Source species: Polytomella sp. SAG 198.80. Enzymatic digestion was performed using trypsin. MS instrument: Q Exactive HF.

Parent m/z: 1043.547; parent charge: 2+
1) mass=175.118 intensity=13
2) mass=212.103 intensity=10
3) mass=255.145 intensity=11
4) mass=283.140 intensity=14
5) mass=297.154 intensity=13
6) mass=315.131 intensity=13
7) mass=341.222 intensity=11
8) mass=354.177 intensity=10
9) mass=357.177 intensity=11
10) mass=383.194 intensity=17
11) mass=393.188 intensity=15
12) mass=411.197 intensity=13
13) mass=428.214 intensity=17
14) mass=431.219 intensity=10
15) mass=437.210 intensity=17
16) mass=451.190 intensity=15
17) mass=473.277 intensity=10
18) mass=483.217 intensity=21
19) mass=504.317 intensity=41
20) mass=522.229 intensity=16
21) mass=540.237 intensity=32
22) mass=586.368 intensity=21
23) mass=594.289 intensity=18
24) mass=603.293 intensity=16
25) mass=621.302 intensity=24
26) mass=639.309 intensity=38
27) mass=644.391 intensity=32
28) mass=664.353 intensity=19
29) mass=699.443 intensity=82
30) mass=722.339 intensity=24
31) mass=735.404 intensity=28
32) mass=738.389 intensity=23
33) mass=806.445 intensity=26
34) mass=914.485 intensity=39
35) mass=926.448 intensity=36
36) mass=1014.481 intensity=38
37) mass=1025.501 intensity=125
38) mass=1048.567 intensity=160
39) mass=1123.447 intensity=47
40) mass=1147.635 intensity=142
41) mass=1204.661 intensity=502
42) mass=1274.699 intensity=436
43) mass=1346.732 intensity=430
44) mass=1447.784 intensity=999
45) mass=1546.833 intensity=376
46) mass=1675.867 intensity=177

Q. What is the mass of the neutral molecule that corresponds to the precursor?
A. Take the m/z, subtract 1.00728, multiply what remains by 2, and you get 2085.079 Da.

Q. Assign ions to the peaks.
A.
mz,ion
175.118,y1 +R
473.277,y4 +QAV
586.368,y5 +I
699.443,y6 +I
1048.567,y9 +FSD
1147.635,y10 +V
1204.661,y11 +G
1346.732,y13 +AA
1447.784,y14 +T
1546.833,y15 +V
1675.867,y16 +E
212.103,b3 +GPG
283.140,b4 +A
411.197,b6 +GA
540.237,b7 +E
639.309,b8 +V
393.188,b6-H2O
522.229,b7-H2O
621.302,b8-H2O
722.339,b9-H2O
255.145,a4
354.177,internal PGAGA
357.177,internal GAEV
483.217,internal PGAGAE

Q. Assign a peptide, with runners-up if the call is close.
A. GPGAGAEVTAAGVFSDIIQAVR
ID confidence: very strong, 99%

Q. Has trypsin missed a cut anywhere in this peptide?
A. Count: 0.